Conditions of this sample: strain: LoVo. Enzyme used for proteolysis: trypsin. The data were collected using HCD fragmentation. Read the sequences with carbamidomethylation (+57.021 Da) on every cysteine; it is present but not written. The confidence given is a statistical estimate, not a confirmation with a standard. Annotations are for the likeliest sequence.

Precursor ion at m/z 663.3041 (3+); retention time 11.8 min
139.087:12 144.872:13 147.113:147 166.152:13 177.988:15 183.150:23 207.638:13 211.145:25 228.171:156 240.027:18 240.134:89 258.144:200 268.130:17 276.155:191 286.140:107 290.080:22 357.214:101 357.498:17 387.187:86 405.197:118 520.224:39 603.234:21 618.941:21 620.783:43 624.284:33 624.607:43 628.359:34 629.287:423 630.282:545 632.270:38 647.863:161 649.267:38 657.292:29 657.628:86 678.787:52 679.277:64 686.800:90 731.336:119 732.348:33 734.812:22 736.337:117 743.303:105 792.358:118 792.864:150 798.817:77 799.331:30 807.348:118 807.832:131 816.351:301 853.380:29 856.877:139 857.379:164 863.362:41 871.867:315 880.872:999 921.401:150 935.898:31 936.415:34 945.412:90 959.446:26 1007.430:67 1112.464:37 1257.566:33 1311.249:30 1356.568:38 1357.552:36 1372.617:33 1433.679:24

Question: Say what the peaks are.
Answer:
147.113 y1
211.145 b2-NH3
228.171 b2
258.144 y2-H2O
276.155 y2
290.080 int(EC)
357.214 b3
387.187 y3-H2O
405.197 y3
520.224 y4
629.287 y10^2+
630.282 y15^3+
649.267 y5
657.628 precursor-NH3^3+
686.800 y11^2+
731.336 b6
736.337 y12^2+
792.358 b13^2+
792.864 b13^2+ isotope
807.348 y13-H2O^2+
807.832 y13-NH3^2+
816.351 y13^2+
856.877 b14^2+
857.379 b14^2+ isotope
871.867 y14-H2O^2+
880.872 y14^2+
921.401 b15^2+
936.415 y15-NH3^2+
1007.430 y8
1257.566 y10

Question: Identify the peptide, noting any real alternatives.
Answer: VKECVDHLSRDEDEEK
Assignment confidence: confident